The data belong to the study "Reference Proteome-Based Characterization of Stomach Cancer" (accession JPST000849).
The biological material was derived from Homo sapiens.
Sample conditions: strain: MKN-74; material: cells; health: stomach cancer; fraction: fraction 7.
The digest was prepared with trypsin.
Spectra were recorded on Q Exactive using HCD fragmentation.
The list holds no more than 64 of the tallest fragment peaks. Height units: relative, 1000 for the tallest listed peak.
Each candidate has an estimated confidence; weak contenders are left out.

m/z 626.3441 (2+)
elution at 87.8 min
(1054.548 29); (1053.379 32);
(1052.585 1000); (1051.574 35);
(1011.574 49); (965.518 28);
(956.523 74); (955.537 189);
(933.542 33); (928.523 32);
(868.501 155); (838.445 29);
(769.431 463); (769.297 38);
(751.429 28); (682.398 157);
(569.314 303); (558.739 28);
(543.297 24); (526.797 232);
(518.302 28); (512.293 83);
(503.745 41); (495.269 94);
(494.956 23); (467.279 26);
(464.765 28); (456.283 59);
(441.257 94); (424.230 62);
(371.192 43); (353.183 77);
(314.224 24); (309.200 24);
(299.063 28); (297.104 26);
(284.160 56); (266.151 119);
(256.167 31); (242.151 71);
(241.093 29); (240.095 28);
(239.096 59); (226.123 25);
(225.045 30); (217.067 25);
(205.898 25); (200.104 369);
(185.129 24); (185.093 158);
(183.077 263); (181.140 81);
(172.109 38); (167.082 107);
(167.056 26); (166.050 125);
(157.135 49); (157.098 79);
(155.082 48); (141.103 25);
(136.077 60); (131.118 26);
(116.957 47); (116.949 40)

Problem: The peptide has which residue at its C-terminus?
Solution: It is arginine (R).

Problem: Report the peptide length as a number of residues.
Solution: The peptide has 12 residues.

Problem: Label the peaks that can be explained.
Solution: y1 at 181.140, y3 at 441.257, y4 at 512.293, y5 at 569.314, y6 at 682.398, y7 at 769.431, y8 at 868.501, y9 at 955.537, y10 at 1052.585, y10^2 at 526.797, b2 at 200.104, y3-NH3 at 424.230, y4-NH3 at 495.269, y7-H2O at 751.429, b2-NH3 at 183.077, a2 at 172.109, int PS-CO at 157.098, int PS-H2O at 167.082, int PS at 185.093, int LGA at 242.151, int PSV-H2O at 266.151, int PSV at 284.160, int PSVS at 371.192, immonium Y at 136.077

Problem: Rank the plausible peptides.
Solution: AQPSVSLGAPYR(+6.02)
Probability correct: 99%

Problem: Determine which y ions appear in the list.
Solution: y1, y3, y4, y5, y6, y7, y8, y9 and y10.

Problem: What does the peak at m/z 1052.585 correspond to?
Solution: Identity of m/z 1052.585: y10 - the last 10 residues (PSVSLGAPYR), charge 1+.

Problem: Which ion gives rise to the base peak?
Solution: The ion observed at m/z 1052.585 is y10. It represents the last 10 residues (PSVSLGAPYR), charge 1+.

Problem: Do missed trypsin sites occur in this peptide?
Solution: None present.